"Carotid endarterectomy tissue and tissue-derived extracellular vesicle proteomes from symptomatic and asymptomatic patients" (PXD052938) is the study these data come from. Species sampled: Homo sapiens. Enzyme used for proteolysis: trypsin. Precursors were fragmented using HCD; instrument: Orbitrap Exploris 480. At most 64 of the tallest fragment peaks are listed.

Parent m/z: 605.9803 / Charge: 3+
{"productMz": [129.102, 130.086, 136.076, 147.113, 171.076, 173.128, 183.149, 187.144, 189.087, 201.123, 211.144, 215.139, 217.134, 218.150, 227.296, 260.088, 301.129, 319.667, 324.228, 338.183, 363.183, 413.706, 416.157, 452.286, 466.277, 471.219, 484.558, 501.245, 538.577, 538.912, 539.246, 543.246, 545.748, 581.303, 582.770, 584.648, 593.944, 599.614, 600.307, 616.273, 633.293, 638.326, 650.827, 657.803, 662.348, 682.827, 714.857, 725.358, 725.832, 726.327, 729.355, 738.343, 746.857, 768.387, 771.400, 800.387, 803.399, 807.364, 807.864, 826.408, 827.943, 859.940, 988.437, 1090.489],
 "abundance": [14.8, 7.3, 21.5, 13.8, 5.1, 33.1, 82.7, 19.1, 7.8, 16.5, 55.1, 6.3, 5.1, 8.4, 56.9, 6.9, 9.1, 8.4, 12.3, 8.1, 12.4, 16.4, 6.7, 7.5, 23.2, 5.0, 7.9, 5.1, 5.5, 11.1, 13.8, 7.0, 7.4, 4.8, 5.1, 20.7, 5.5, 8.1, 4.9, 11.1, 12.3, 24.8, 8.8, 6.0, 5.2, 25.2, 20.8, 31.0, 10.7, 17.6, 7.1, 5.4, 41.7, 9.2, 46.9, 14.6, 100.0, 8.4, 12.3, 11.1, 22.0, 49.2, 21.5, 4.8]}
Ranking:
1) PLLQVTRQEEEM[Oxidation]QAK (prob. 99%)
Modifications: oxidation on M12
Precursor mass error: -0.3 ppm
Bonds covered: 9 of 14
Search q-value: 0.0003
Protein match: Myosin-11 (MYH11, P35749)
Protein's organism: Homo sapiens
Measured neutral mass: 1814.919 Da
Residues the ladder does not order: R7-E11, M12-Q13
Marked peaks:
y1-H2O: 129.10
y1-NH3: 130.09
y1: 147.11
a2: 183.15
y2-NH3: 201.12
b2: 211.14
y2: 218.15
b3: 324.23
b4: 452.29
y9 2+: 582.77
prec-CH4SO 3+: 584.65
prec-NH3 3+: 600.31
y10 2+: 633.29
y11-CH4SO 2+: 650.83
b11 2+: 662.35
y11 2+: 682.83
y12-CH4SO 2+: 714.86
y12-NH3 2+: 738.34
y12 2+: 746.86
y13-CH4SO 2+: 771.40
y13 2+: 803.40
b14-H2O 2+: 826.41
y14-CH4SO 2+: 827.94
y14 2+: 859.94